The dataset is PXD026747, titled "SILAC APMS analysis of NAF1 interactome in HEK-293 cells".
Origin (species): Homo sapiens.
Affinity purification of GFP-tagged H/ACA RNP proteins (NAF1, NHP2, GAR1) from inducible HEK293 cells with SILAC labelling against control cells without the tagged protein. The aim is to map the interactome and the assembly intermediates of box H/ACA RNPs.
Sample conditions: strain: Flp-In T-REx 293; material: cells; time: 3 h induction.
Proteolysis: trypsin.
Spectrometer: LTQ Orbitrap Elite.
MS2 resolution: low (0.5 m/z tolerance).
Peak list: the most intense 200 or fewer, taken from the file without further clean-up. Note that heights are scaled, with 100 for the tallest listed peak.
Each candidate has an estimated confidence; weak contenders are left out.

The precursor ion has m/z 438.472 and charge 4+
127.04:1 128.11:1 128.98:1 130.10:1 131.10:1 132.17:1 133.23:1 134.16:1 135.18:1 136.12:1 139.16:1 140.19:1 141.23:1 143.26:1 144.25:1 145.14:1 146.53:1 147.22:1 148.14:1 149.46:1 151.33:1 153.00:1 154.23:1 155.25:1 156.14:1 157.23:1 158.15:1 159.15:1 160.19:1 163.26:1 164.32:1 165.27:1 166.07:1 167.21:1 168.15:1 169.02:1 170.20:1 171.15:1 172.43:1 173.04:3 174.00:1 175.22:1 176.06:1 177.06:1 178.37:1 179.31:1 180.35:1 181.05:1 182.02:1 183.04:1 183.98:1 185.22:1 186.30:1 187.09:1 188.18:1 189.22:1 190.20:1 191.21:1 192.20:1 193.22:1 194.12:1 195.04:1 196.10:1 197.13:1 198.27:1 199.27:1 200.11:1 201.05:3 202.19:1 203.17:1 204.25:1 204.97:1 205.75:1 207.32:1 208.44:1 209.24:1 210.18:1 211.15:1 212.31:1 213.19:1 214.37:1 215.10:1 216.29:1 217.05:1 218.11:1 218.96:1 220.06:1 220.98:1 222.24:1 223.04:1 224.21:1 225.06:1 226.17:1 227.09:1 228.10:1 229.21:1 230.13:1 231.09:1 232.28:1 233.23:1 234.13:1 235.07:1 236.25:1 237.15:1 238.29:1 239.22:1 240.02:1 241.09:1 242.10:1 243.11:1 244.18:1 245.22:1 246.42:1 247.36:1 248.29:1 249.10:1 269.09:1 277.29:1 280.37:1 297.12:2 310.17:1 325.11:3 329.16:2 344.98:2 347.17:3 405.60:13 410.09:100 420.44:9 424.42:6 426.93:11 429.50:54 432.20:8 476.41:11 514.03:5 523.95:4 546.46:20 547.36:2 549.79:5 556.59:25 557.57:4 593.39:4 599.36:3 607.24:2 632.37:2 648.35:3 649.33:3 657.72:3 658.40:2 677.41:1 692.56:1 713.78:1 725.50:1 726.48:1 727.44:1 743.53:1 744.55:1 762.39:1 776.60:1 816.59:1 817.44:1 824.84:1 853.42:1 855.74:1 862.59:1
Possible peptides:
1. GGPILGASPHHSSSGEEK[Label:2H(4)] (confidence 0.99)
Backbone bonds with an ion: 7 of 17 | Protein: Rab11 family-interacting protein 5 (RAB11FIP5, Q9BXF6) | Residues: 487-504 | Taxon: Homo sapiens | Residues whose order the peaks leave open: L5-A7, P9-S12, G15-K18
Assigned peaks: 549.79 (y10++) | 593.39 (y11++) | 476.41 (y14+++) | 514.03 (y15+++) | 546.46 (y16+++) | 325.11 (b4) | 556.59 (b12++) | 429.50 (b14+++) | 648.35 (y13-H2O++) | 420.44 (b5-H2O)